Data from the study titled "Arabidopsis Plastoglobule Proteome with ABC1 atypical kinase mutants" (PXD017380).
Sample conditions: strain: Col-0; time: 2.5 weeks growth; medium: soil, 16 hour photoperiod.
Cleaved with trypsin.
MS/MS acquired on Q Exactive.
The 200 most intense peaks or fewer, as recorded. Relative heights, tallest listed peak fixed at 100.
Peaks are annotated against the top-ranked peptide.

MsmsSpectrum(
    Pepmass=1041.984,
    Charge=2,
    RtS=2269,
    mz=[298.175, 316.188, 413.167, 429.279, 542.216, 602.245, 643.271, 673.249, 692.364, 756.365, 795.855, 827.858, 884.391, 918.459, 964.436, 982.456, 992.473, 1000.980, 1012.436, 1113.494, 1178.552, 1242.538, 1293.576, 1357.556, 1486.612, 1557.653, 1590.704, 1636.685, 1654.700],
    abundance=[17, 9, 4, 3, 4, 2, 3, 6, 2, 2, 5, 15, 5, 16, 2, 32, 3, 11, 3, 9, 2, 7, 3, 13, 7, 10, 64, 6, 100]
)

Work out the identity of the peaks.
298.175 = b3-H2O, 316.188 = b3, 413.167 = internal-PAED, 429.279 = b4, 602.245 = internal-PEIM[Oxidation]D, 643.271 = y5, 673.249 = internal-PAEDEM, 692.364 = y6-CH4SO, 756.365 = y6, 795.855 = y14-CH4SO++, 827.858 = y14++, 884.391 = y15++, 918.459 = y8-CH4SO, 964.436 = y8-H2O, 982.456 = y8, 1113.494 = y9, 1242.538 = y10, 1293.576 = y11-CH4SO, 1357.556 = y11, 1486.612 = y12, 1557.653 = y13, 1590.704 = y14-CH4SO, 1636.685 = y14-H2O, 1654.700 = y14

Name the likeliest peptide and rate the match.
TTILPAEDEMPEIM[Oxidation]DSFK
Match confidence: very high

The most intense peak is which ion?
m/z 1654.700 = y14; the last 14 residues (PAEDEMPEIMDSFK), charge 1+.

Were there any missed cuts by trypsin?
It has none.

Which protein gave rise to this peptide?
Glutamate--glyoxylate aminotransferase 1 (GGAT1, Q9LR30), residues 445 to 462.